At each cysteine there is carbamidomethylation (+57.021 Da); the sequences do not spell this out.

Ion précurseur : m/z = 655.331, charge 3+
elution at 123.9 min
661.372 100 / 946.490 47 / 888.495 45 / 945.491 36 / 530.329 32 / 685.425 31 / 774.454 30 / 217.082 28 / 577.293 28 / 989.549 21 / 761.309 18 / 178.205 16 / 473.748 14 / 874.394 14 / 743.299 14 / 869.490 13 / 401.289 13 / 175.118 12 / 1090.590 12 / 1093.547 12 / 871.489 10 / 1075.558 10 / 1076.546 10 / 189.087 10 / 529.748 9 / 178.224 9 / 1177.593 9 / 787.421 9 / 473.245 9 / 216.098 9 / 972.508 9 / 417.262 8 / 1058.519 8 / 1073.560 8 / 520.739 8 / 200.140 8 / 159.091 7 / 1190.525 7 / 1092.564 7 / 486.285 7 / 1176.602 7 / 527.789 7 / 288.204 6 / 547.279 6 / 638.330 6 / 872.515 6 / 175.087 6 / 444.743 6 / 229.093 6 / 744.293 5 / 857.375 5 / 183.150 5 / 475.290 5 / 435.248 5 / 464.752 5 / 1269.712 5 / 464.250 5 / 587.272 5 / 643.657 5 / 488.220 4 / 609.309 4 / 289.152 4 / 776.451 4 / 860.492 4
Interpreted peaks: 175.118 [y1 +R] | 288.204 [y2 +L] | 401.289 [y3 +I] | 530.329 [y4 +E] | 661.372 [y5 +M] | 774.454 [y6 +I] | 888.495 [y7 +N] | 989.549 [y8 +T] | 1090.590 [y9 +T] | 229.093 [b2 +NN] | 761.309 [b7] | 874.394 [b8 +L] | 488.220 [b9^2 +T] | 1190.525 [b11 +TN] | 972.508 [y8-NH3] | 1073.560 [y9-NH3] | 743.299 [b7-H2O] | 744.293 [b7-NH3] | 857.375 [b8-NH3] | 529.748 [b10-H2O^2] | 216.098 [internal-TN]
Putative IDs:
#1 NNKDSN(+0.98)SLTTNIMEILR (confidence 0.65)
#2 NN(+0.98)KDSNSLTTNIMEILR (confidence 0.15)
#3 N(+0.98)NKDSNSLTTNIMEILR (confidence 0.10)
These differ only in where the modification sits.

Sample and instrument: The analysed material came from Macaca mulatta. High Select depletion of abundant plasma proteins, detergent-cocktail extraction, precipitation and on-pellet trypsin digestion (SEPOD); nano-LC on 65 cm CSH C18 column, 180 min gradient, Orbitrap Fusion Lumos DDA, 240k MS1, HCD MS2 in Orbitrap. Sample conditions: material: depleted plasma; health: cortical injury of primary motor cortex; time: 14 days after injury (before second infusion). Peptides were generated by digestion with trypsin. The peptide ions were fragmented by HCD; the mass spectrometer was Orbitrap Fusion Lumos.